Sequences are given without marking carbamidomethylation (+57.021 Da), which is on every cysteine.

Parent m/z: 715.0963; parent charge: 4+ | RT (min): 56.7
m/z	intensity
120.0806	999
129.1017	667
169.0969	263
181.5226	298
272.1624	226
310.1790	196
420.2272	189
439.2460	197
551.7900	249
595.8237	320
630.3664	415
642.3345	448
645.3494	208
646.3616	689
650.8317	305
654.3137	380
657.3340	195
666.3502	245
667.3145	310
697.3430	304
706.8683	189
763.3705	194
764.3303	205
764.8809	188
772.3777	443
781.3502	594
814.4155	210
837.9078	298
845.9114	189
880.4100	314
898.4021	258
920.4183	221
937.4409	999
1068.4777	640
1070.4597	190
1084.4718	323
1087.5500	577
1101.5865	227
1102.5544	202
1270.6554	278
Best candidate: KVIM[Oxidation]SAPPKDDTPM[Oxidation]FVMGVNNDQYK
Probability correct: 85%
Not ruled out: KVIMSAPPKDDTPM[Oxidation]FVM[Oxidation]GVNNDQYK (confidence 5%)
Positional isomers that this scan does not fully resolve.
Mods: oxidation on M4 and oxidation on M14
Elemental formula: C124H197N31O40S3
Theoretical neutral mass: 2856.3496 Da
Matched intensity: 54%
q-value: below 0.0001
From protein: Glyceraldehyde-3-phosphate dehydrogenase (GAPDH1, A0A125YJ40)
Location: 266-290
Observed mass: 2856.356 Da
Stretches of unproven order: K1-A6, P7-M14, N21-Q23, Y24-K25
Assigned peaks for the first candidate: 937.4409 y8 | 120.0806 F immonium | 646.3616 b6 | 129.1017 y1-H2O | 1068.4777 y9 | 781.3502 y6 | 772.3777 b14++ | 654.3137 internal-PPKDDT | 880.4100 y7 | 667.3145 y5 | 169.0969 internal-AP | 920.4183 y8-NH3 | 764.3303 y6-NH3 | 310.1790 y2 | 763.3705 b14-H2O++ | 845.9114 b15++ | 420.2272 y3-H2O

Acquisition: In terms of species, the sample is from Toxoplasma gondii ME49. The sample: strain: ME49; extract: in-gel tryptic digest. The peptides result from digestion with trypsin. Acquisition was done on Orbitrap Eclipse.